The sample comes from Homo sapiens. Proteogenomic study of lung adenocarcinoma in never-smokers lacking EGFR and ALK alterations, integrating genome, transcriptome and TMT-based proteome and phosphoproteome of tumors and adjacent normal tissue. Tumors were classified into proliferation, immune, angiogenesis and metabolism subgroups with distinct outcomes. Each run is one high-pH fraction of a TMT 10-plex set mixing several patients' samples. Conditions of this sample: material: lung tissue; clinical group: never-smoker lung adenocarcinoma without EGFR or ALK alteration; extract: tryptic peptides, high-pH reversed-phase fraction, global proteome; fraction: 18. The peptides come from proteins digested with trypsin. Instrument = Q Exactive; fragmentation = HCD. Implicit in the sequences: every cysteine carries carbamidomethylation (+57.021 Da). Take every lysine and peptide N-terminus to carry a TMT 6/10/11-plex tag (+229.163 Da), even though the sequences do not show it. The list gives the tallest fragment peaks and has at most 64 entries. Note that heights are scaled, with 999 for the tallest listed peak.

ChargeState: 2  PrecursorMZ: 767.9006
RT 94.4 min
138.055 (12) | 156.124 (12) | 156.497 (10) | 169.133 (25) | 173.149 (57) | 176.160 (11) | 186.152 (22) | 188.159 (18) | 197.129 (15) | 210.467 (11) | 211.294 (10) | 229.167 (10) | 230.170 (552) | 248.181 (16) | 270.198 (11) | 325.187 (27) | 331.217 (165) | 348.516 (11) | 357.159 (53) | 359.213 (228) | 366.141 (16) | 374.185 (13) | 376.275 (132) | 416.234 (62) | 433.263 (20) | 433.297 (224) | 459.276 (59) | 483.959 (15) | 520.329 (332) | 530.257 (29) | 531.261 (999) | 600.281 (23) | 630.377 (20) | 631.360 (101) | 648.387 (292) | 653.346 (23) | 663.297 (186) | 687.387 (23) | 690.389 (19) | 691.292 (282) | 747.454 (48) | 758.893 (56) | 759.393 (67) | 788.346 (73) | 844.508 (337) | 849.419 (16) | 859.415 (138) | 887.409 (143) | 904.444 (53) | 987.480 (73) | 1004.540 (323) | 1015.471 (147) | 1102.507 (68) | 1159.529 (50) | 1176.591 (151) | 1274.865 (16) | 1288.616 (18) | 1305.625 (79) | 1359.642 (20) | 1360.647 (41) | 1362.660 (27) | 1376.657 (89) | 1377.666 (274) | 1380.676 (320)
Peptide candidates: {"EGDCPVQSGK": 0.99}
PTMs: only the fixed ones | Elemental formula: C58[13C]8H109N15[15N]2O22S | Precursor error: +0.2 ppm | Explained intensity: 79% | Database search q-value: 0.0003 | Organism: Homo sapiens
Explained peaks: 376.275 = y(1), 433.297 = y(2), 520.329 = y(3), 648.387 = y(4), 747.454 = y(5), 844.508 = y(6), 1004.540 = y(7), 1176.591 = y(9), 359.213 = b(1), 416.234 = b(2), 531.261 = b(3), 691.292 = b(4), 788.346 = b(5), 887.409 = b(6), 1015.471 = b(7), 1102.507 = b(8), 1159.529 = b(9), 630.377 = y(4)-H2O, 631.360 = y(4)-NH3, 331.217 = a(1), 663.297 = a(4), 859.415 = a(6), 987.480 = a(7), 758.893 = precursor-H2O++, 759.393 = precursor-NH3++, 169.133 = internal PV-CO, 197.129 = internal PV, 325.187 = internal PVQ, 357.159 = internal CPV, 230.170 = cleaved tag